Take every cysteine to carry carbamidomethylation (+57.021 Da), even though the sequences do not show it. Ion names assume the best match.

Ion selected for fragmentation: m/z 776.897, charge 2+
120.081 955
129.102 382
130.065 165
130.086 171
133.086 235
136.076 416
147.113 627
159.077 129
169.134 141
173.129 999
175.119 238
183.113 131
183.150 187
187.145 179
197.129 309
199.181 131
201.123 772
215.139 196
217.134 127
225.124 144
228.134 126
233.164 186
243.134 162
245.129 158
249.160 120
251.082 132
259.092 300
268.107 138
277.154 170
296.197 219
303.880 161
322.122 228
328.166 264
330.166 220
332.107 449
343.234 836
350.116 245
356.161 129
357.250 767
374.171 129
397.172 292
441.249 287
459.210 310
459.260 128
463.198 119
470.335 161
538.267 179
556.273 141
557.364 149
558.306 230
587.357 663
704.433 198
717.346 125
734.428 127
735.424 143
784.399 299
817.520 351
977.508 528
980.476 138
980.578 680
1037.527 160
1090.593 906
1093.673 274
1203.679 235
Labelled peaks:
y1 +K: 147.113
y3 +PV: 343.234
y5 +PF: 587.357
y6 +F: 734.428
y8 +NE: 977.508
y9 +L: 1090.593
y10 +I: 1203.679
b2 +M[Oxidation]W[Oxidation]: 350.116
b3 +I: 463.198
y1-18: 129.102
y1-17: 130.086
b2-18: 332.107
a2: 322.122
internal-EFP-18: 356.161
internal-EFP: 374.171
internal-PFPV: 441.249
immonium F: 120.081
Likeliest peptide: M[Oxidation]W[Oxidation]ILNEFPFPVK (0.90)
Modified residues: oxidation on M1 and oxidation on W2
Molecular formula: C76H109N15O18S
Calculated monoisotopic mass: 1551.7796 Da
Explained intensity: 38%
Backbone bonds with an ion: 7 of 11
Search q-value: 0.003
Protein match: Uncharacterized protein (NVIE_027290, A0A060HPE4)
Precursor neutral mass: 1551.779 Da

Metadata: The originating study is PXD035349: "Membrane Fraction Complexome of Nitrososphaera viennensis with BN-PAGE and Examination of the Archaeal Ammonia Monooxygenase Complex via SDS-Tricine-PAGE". Sample: Nitrososphaera viennensis EN76. Proteins were digested with trypsin. Acquisition was done on Q Exactive HF. Peaks come from MaxQuant's processed lists, in which most multiply charged fragments are given as 1+.